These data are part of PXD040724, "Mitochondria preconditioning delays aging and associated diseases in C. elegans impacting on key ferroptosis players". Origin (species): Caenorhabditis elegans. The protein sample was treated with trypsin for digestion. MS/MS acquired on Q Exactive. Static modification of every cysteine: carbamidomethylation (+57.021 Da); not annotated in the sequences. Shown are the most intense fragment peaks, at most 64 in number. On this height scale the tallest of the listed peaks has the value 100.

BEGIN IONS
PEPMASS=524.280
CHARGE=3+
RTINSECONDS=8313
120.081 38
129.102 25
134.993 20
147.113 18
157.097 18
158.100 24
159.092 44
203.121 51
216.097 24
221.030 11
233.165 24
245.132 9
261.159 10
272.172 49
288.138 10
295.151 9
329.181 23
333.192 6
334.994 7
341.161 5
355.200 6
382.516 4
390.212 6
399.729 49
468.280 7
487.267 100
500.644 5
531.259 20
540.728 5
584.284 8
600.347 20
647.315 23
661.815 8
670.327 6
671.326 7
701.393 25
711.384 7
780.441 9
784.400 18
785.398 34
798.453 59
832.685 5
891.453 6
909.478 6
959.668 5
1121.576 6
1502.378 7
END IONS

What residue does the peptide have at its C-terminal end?
Lysine (K).

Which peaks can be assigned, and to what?
147.113 is y1 +K; 333.192 is y2 +W; 390.212 is y3 +G; 487.267 is y4 +P; 600.347 is y5 +L; 701.393 is y6 +T; 798.453 is y7 +P; 399.729 is y7²⁺; 216.097 is b2 +TN; 329.181 is b3 +L; 531.259 is b5 +AM; 129.102 is y1-H2O; 780.441 is y7-H2O; 909.478 is y8-H2O; 245.132 is internal-ML; 341.161 is internal-PGW; 159.092 is imm W

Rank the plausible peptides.
TNLAMLEPTLPGWK 99%

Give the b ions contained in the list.
b2, b3 and b5.